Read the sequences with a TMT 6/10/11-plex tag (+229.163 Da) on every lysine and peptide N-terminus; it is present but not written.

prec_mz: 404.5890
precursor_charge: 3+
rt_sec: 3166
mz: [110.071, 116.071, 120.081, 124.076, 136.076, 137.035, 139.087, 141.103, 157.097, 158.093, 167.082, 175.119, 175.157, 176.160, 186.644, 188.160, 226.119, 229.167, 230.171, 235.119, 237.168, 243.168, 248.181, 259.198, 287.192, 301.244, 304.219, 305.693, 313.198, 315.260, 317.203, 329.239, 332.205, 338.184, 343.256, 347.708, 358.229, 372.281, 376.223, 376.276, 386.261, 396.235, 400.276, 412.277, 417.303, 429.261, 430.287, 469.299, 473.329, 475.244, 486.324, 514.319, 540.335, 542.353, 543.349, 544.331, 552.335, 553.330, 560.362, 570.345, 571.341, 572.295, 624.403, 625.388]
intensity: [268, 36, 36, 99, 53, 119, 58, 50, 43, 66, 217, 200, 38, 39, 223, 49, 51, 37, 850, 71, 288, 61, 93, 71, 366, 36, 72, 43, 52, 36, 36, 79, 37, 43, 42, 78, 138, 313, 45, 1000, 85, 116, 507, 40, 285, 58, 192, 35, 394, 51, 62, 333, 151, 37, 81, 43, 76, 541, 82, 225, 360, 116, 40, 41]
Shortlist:
1. GINGVS[Dehydrated]PK, probability 45%
2. anything else, probability 55%
Fragment matches: 376.276 y1, 473.329 y2, 237.168 y2^2, 542.353 y3, 287.192 b1, 400.276 b2, 514.319 b3, 571.341 b4, 553.330 b4-H2O, 259.198 a1, 372.281 a2, 486.324 a3, 543.349 a4, 139.087 S[Dehydrated]P-CO internal, 157.097 GV internal, 167.082 S[Dehydrated]P internal, 226.119 GVS[Dehydrated] internal, 230.171 whole tag

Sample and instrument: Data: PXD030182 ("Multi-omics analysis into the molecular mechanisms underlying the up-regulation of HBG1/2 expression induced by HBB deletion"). The biological source of the sample is Homo sapiens. FASP trypsin digestion, 6-plex TMT labelling, HPLC peptide fractionation, TiO2 phosphopeptide enrichment; nano-LC (EASY-nLC 1000) C18 gradient with formic acid/acetonitrile, Orbitrap Exploris 480, DDA top-15 HCD. Enzyme used for proteolysis: trypsin. The data were collected using HCD fragmentation.